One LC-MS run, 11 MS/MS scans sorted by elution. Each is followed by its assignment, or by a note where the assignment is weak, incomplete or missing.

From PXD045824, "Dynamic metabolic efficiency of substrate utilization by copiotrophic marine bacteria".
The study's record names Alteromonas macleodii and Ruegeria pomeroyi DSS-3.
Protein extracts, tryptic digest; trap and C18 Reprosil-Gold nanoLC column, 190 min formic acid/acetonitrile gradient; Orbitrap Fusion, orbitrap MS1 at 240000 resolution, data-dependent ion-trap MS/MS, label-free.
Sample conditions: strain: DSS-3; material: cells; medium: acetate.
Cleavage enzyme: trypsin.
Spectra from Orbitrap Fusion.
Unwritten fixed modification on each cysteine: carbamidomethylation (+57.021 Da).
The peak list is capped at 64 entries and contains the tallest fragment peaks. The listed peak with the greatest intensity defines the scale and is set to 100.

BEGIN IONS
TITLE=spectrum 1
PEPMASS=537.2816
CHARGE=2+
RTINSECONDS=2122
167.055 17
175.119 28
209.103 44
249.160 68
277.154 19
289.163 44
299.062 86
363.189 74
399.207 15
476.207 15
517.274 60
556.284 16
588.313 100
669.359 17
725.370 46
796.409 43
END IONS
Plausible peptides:
#1 IYAHAVENR isolated at M+1	0.99
Bond coverage: 6 of 8
Measured neutral mass: 1072.549 Da (M+1 peak)
Order not shown by the fragments: I1-Y2, V6-E7
Peaks accounted for:
175.119: y1
209.103: internal AH
249.160: a2
277.154: b2
289.163: y2
363.189: y6++
517.274: y4
556.284: b5
588.313: y5
725.370: y6
796.409: y7

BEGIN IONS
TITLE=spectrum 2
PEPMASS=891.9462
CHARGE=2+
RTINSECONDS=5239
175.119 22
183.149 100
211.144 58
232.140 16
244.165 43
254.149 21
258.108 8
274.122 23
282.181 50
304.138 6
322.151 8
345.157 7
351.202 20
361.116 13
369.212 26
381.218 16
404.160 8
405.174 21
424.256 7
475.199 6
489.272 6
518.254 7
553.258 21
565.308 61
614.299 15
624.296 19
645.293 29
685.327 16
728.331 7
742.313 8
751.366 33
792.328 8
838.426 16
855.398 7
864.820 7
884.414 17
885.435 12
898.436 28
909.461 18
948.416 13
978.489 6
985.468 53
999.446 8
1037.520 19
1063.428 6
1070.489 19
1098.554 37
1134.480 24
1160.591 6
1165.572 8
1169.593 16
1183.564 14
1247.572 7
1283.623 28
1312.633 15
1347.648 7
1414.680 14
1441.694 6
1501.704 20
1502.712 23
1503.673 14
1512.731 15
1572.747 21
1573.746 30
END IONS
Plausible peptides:
#1 PIASMNALSFGEPSHPK	0.99
Bond coverage: 12 of 16
Measured neutral mass: 1781.878 Da
Order not shown by the fragments: P1-I2, G11-E12, P13-S14, P16-K17
Peaks accounted for:
183.149: a2
211.144: b2
244.165: y2
282.181: b3
304.138: internal PSH-H2O
322.151: internal PSH
351.202: b4-H2O
369.212: b4
381.218: y3
404.160: internal ASMN
565.308: y5
614.299: b6
685.327: b7
751.366: y7
885.435: b9
898.436: y8
985.468: y9
1098.554: y10
1169.593: y11
1283.623: y12
1414.680: y13
1501.704: y14
1502.712: y14 isotope
1572.747: y15
1573.746: y15 isotope

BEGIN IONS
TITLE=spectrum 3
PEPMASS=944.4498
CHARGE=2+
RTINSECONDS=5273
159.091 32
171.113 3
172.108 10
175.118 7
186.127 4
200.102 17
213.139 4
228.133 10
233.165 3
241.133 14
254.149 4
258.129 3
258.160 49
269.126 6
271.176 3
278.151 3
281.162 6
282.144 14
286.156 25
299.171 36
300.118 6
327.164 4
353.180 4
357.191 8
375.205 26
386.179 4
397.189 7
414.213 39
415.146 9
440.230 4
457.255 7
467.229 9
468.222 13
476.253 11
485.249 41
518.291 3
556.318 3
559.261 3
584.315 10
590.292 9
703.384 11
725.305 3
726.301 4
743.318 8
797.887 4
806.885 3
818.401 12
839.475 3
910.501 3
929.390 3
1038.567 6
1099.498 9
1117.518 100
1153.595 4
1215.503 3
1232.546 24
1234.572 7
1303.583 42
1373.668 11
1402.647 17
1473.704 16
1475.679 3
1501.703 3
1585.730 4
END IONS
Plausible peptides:
#1 WVQAVADPSDDLNTPMK isolated at M+1	0.99
Bond coverage: 12 of 16
Measured neutral mass: 1886.885 Da (M+1 peak)
Order not shown by the fragments: W1-V2, P8-D10, M16-K17
Peaks accounted for:
159.091: W immonium
171.113: internal AV
172.108: internal QA-CO
200.102: internal QA
228.133: internal VQ
258.160: a2
278.151: y2
286.156: b2
299.171: internal VQA
300.118: internal DPS
375.205: y3
397.189: b3-NH3
414.213: b3
415.146: internal DPSD
457.255: a4
468.222: b4-NH3
476.253: y4
485.249: b4
559.261: y10++
584.315: b5
590.292: y5
703.384: y6
818.401: y7
1099.498: y10-H2O
1117.518: y10
1215.503: y11-NH3
1232.546: y11
1303.583: y12
1402.647: y13
1473.704: y14

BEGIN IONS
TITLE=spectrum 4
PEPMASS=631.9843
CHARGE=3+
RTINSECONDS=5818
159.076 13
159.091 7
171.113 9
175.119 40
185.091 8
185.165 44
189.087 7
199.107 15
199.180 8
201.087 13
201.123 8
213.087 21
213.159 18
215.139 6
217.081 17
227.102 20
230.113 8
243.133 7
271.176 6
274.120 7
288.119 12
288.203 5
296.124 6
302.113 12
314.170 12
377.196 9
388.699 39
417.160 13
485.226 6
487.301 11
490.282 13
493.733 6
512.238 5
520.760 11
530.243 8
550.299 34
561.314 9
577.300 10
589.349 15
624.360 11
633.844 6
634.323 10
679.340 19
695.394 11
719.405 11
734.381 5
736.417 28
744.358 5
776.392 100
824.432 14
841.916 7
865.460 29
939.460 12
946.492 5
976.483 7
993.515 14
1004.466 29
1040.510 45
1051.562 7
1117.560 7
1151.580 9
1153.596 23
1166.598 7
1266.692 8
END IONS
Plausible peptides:
#1 TGSKPYPDTGLPEFLDR isolated at M+1	0.98
Bond coverage: 8 of 16
Measured neutral mass: 1892.931 Da (M+1 peak)
Order not shown by the fragments: T1-G2, S3-Y6, P7-T9, F14-D16
Peaks accounted for:
159.076: b2
175.119: y1
388.699: y6++
493.733: b10-H2O++
550.299: y4
634.323: b6
679.340: y5
776.392: y6
946.492: y8
1004.466: b10
1117.560: b11

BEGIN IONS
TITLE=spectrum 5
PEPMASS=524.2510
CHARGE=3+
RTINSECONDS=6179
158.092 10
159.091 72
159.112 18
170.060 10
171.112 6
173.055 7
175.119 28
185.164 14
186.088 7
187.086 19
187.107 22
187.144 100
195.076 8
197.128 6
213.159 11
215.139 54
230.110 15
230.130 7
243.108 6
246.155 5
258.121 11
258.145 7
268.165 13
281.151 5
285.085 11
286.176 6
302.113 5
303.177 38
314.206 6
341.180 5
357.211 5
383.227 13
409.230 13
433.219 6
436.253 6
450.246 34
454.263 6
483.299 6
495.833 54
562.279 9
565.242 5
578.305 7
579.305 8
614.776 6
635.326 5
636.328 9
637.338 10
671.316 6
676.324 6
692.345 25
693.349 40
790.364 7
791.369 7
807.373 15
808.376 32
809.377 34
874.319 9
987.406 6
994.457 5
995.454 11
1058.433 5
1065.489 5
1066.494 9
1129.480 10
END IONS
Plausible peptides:
#1 TQLVAALAEDMGSDK with a sodium ion in place of a proton (+21.982 Da); the site is not settled	0.40
Measured neutral mass: 1569.731 Da
Peaks accounted for:
230.110: b2
565.242: y11++
614.776: y12++
671.316: y13++
874.319: y8
987.406: y9
1058.433: y10
1129.480: y11

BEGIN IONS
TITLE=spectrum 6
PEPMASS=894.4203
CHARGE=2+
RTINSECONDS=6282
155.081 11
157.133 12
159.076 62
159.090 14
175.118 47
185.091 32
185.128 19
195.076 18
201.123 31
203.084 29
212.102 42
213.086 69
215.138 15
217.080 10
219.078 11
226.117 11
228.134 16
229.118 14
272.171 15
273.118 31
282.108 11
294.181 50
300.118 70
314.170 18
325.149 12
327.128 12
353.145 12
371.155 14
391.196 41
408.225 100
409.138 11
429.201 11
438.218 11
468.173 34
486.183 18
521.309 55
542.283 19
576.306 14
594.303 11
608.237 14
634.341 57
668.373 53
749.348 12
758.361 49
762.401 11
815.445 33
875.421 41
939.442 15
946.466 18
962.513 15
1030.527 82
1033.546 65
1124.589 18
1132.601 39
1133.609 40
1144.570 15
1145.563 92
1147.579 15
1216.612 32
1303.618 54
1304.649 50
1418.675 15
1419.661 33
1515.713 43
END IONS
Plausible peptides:
#1 SANPDSAN[+0.9840]SQFFINFK	0.90
Bond coverage: 12 of 15
Measured neutral mass: 1786.826 Da
Order not shown by the fragments: S1-A2, S9-Q10, F15-K16
Peaks accounted for:
159.076: b2
185.091: internal PD-CO
212.102: internal NP
213.086: internal PD
228.134: internal IN
273.118: b3
282.108: internal PDS-H2O
294.181: y2
300.118: internal PDS
327.128: internal NPD
353.145: b4-NH3
371.155: internal PDSA
391.196: y3-NH3
408.225: y3
468.173: b5-NH3
486.183: internal PDSAN[+0.9840]
521.309: y4
668.373: y5
749.348: y13-H2O++
758.361: y13++
815.445: y6
1030.527: y8
1145.563: y9
1216.612: y10
1303.618: y11
1418.675: y12
1515.713: y13

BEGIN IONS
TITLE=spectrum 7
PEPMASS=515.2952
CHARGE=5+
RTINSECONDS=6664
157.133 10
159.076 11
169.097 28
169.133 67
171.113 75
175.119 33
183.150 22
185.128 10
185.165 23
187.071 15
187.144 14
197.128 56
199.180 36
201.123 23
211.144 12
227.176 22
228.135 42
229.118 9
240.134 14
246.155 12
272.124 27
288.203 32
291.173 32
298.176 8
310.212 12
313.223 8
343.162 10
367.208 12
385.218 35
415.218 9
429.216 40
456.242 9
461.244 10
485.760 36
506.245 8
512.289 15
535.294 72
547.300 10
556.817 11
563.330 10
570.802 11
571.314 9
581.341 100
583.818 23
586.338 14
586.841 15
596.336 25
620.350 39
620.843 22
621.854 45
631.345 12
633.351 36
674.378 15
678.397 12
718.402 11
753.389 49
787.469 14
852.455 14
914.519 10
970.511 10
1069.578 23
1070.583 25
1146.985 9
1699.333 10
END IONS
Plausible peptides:
#1 GLGLPLIDHGSHIVPVIVGDPVHTK isolated at M+2	0.90
Bond coverage: 6 of 24
Measured neutral mass: 2571.440 Da (M+2 peak)
Order not shown by the fragments: G1-L2, L4-I17, G19-D20, P21-V22, H23-K25
Peaks accounted for:
171.113: b2
228.135: b3
272.124: internal VGD
291.173: y5++
310.212: internal IVP
367.208: y3-H2O
385.218: y3
563.330: y5-H2O
581.341: y5
621.854: y12-H2O++
678.397: y13-H2O++
753.389: y7
852.455: y8

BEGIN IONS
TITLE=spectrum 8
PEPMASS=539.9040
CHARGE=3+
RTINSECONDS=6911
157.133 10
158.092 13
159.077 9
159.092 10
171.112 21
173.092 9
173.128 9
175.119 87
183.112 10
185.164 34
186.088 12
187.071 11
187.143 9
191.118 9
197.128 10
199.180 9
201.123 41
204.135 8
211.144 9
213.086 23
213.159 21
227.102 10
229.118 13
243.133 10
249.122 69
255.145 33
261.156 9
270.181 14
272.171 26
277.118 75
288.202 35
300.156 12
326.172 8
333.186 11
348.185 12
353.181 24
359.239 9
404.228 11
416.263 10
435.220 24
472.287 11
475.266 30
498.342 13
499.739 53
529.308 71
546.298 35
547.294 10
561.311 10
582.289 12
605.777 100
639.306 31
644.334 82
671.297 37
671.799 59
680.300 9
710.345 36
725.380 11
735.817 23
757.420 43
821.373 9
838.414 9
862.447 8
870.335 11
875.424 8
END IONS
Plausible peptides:
#1 FEMPDLDAMAAATGR + a sodium ion in place of a proton (+21.982 Da) (site open)	0.90
Measured neutral mass: 1616.690 Da
Peaks accounted for:
158.092: y1-NH3
175.119: y1
249.122: a2
277.118: b2
326.172: internal PDL
333.186: y3
404.228: y4
475.266: y5
499.739: y10++
546.298: y6
605.777: y12++
671.297: y13++
671.799: y13++ isotope
735.817: y14++
870.335: b7

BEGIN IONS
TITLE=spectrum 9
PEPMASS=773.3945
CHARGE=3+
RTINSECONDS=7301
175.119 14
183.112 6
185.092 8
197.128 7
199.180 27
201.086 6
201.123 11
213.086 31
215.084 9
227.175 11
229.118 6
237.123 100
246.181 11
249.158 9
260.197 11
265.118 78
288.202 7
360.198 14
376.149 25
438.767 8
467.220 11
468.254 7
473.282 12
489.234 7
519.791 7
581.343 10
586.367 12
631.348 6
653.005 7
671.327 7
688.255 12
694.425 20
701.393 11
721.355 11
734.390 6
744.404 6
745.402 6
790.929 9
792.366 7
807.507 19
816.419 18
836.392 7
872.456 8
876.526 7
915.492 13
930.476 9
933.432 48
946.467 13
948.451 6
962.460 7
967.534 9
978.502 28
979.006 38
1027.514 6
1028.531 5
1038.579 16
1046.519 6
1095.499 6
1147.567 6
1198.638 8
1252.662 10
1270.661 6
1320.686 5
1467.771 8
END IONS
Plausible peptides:
#1 VRPDLILCAMTLPDGTAMDVK isolated at M+2	0.99
Bond coverage: 13 of 20
Measured neutral mass: 2317.162 Da (M+2 peak)
Order not shown by the fragments: V1-D4, G15-M18, V20-K21
Peaks accounted for:
246.181: y2
467.220: y9++
468.254: b4
519.791: b9++
581.343: b5
694.425: b6
721.355: y7
807.507: b7
836.392: y8
933.432: y9
967.534: b8
978.502: b18++
979.006: b18++ isotope
1038.579: b9
1046.519: y10
1147.567: y11
1252.662: b11-H2O
1270.661: b11

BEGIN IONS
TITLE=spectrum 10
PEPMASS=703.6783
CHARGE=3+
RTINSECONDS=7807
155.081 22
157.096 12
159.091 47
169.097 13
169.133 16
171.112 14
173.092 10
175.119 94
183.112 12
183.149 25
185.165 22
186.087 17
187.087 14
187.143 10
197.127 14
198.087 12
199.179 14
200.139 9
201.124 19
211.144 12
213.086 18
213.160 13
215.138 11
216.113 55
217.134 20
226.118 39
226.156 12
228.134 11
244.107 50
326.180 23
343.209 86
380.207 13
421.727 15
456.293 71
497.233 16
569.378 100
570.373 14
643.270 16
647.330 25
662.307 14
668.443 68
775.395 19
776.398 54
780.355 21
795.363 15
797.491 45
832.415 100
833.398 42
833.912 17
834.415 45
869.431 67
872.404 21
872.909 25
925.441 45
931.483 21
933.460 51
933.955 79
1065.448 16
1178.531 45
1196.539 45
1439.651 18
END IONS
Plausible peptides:
#1 GWQADTLEAAIVGAGGAAAAMR, carrying a sodium ion in place of a proton (+21.982 Da) at an undetermined site	0.40
Measured neutral mass: 2108.013 Da
Peaks accounted for:
159.091: W immonium
175.119: y1
186.087: internal GAG
216.113: a2
228.134: internal VGA
244.107: b2
647.330: y7
775.395: y9
776.398: y17++
832.415: y10
833.912: y18++
869.431: y19++
931.483: y11
933.460: y20++
933.955: y20++ isotope

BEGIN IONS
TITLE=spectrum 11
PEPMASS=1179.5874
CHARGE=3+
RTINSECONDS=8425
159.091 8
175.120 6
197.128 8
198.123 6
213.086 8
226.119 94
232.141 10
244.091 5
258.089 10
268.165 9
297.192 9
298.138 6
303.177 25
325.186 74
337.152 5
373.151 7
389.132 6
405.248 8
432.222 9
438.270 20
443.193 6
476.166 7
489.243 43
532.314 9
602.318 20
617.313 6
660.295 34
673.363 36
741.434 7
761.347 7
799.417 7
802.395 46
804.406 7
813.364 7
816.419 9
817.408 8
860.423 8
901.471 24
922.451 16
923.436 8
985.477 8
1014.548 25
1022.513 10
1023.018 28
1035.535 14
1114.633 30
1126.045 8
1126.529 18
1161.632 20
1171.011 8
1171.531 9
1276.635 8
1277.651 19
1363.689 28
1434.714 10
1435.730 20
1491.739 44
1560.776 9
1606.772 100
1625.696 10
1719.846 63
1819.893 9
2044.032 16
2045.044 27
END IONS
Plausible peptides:
#1 LTAFVNSTPDFTAQPQVIN[+0.9840]GASDFLVEALGEAGR	0.99
Bond coverage: 19 of 33
Measured neutral mass: 3535.740 Da
Order not shown by the fragments: L1-V5, N6-Q14, P15-V17
Peaks accounted for:
175.120: y1
197.128: b2-H2O
198.123: internal QP-CO
213.086: internal PD
226.119: internal QP
232.141: y2
244.091: internal N[+0.9840]GA
268.165: b3-H2O
303.177: y3
325.186: internal PQV
432.222: y4
438.270: internal PQVI
489.243: y5
532.314: b5
602.318: y6
660.295: internal PDFTAQ
673.363: y7
802.395: y8
816.419: b8-H2O
817.408: b8-NH3
860.423: y17++
901.471: y9
1014.548: y10
1022.513: y20++
1161.632: y11
1276.635: y12
1363.689: y13
1434.714: y14
1491.739: y15
1606.772: y16
1719.846: y17
2044.032: y20
2045.044: y20 isotope